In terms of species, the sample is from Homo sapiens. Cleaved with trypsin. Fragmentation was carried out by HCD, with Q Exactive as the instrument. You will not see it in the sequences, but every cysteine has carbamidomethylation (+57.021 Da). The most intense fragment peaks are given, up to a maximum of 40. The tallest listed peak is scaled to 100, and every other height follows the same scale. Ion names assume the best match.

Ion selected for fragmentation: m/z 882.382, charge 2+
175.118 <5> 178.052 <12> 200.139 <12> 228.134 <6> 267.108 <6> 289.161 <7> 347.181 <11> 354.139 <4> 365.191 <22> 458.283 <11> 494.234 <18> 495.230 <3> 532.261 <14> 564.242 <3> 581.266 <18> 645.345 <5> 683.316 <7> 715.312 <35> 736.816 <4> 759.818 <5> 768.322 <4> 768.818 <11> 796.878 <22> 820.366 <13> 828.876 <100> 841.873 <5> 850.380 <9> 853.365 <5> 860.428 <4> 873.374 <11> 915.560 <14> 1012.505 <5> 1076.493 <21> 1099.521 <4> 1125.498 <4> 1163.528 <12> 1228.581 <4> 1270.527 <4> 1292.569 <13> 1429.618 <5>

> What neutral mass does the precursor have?
(m/z − 1.00728) × 2 = 1762.749 Da.

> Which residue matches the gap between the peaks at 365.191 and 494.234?
gap=129.043; residue=glutamate (E); residue mass=129.043

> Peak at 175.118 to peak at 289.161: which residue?
Measured gap 114.043 versus residue mass 114.043: a match to asparagine (N).

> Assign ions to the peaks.
175.118 [y1], 200.139 [a2], 228.134 [b2], 289.161 [y2], 347.181 [b3-H2O], 354.139 [internal-HES], 365.191 [b3], 494.234 [b4], 532.261 [y4], 564.242 [b5-NH3], 581.266 [b5], 645.345 [y5], 759.818 [y12-H2O++], 768.818 [y12++], 860.428 [y7], 873.374 [parent-H2O++], 1270.527 [y10]

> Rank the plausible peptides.
- NIHESCM(diox)SQIGWNR, 0.90

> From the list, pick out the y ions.
y1, y2, y4, y5, y7, y10 and y12.